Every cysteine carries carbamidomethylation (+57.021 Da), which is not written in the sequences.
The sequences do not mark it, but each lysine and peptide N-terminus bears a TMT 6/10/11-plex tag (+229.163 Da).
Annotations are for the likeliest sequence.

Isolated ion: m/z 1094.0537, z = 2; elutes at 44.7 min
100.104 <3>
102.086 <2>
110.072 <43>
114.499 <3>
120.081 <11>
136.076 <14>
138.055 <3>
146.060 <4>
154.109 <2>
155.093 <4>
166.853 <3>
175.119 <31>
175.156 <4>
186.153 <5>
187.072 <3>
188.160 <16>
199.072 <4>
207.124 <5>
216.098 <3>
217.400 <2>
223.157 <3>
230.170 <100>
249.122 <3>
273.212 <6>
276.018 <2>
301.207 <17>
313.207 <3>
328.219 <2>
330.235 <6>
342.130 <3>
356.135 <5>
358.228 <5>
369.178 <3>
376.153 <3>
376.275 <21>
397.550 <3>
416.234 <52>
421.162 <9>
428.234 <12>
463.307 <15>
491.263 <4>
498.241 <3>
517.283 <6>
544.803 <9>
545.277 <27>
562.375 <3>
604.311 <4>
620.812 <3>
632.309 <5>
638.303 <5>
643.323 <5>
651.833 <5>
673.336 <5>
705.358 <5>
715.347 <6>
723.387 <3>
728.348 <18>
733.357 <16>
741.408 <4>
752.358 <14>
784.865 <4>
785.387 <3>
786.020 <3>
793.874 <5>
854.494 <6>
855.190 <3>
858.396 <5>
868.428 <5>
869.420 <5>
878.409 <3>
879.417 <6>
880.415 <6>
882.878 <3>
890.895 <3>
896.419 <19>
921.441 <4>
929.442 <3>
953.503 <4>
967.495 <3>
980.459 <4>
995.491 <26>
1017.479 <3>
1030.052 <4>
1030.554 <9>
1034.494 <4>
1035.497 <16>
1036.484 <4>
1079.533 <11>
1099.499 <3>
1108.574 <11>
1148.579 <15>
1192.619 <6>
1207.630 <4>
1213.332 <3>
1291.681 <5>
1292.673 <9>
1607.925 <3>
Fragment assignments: y1 +R at 175.119, y7 at 705.358, y9 +SS at 879.417, y10 +T at 980.459, y11 +V at 1079.533, y12 +L at 1192.619, y13 +V at 1291.681, b1 +A at 301.207, b2 +D at 416.234, b3 +E at 545.277, b4 +S at 632.309, b5 +T at 733.357, b6 +Y at 896.419, b7 +V at 995.491, b8 +L at 1108.574, b9 +V at 1207.630, b5-H2O at 715.347, b6-H2O at 878.409, a1 at 273.212, a3 at 517.283, a4 at 604.311, a6 at 868.428, a7 at 967.495, immonium Y at 136.076, tag ion at 230.170, y9 13C at 880.415
Matches:
  ADESTYVLVTSSGSGVTER (confidence 0.99)
Explained intensity: 48% | Backbone bonds with an ion: 12 of 18 | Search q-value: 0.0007 | From protein: Interferon-induced helicase C domain-containing protein 1 (Ifih1, Q8R5F7) | Measured neutral mass: 2186.093 Da

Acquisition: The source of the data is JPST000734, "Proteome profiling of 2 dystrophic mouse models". The specimen is from Mus musculus. Sample conditions: strain: C57BL/6 background; material: tibialis anterior muscle; health: mixed: healthy and Duchenne muscular dystrophy models; time: 80 weeks of age; multiplexed genotypes: wild type, mdx, mdx52 (3 mice each); fraction: IEF fraction 20. Proteolysis: trypsin. Precursors were fragmented using HCD; instrument: Q Exactive.